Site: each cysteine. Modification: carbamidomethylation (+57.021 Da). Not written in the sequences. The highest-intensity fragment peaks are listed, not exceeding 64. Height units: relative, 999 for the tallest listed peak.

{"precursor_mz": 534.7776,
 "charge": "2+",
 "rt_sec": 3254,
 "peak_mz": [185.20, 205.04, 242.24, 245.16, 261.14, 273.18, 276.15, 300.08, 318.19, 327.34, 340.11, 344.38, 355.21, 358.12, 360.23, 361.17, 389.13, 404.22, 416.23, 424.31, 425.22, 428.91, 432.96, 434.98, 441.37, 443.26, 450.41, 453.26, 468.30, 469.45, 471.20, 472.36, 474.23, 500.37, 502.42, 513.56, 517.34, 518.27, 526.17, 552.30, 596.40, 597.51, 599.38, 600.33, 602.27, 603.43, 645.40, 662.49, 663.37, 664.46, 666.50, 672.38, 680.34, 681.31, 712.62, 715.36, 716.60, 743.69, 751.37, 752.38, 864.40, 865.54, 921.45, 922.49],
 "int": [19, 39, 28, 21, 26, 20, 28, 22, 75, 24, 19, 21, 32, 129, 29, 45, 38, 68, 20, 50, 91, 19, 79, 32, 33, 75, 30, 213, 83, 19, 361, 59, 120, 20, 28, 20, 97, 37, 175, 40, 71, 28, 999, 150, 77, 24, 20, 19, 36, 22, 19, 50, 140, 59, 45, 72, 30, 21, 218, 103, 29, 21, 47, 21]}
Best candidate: FGLAQQYGGK (very high, 99%)
PTMs: none; Elemental formula: C49H73N13O14; Calculated monoisotopic mass: 1067.5400 Da; Intensity explained: 24%; Bonds covered: 8 of 9; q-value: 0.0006; Organism: Myxococcus xanthus; Order not shown by the fragments: none
Peak annotations:
y3 261.14
y4 424.31
y5 552.30
y6 680.34
y7 751.37
y8 864.40
y9 921.45
b2 205.04
b3 318.19
b4 389.13
b5 517.34
b6 645.40
b9 922.49
y6-NH3 663.37
b3-H2O 300.08
a4 361.17
b5 13C 518.27
y6 13C 681.31
y7 13C 752.38

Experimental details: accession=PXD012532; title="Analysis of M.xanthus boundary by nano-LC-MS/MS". Organism(s): Myxococcus xanthus DK 1622. Recorded for this sample: strain: DK1622; material: colony cells from interaction zone; medium: CTT agar (1.5%); pairing: wild type with wild type (non-boundary); genotype: wild type. Digestion of the proteins employed trypsin. Precursors were fragmented using CID; instrument: LTQ Orbitrap Velos. Fragment tolerance: 0.5 m/z.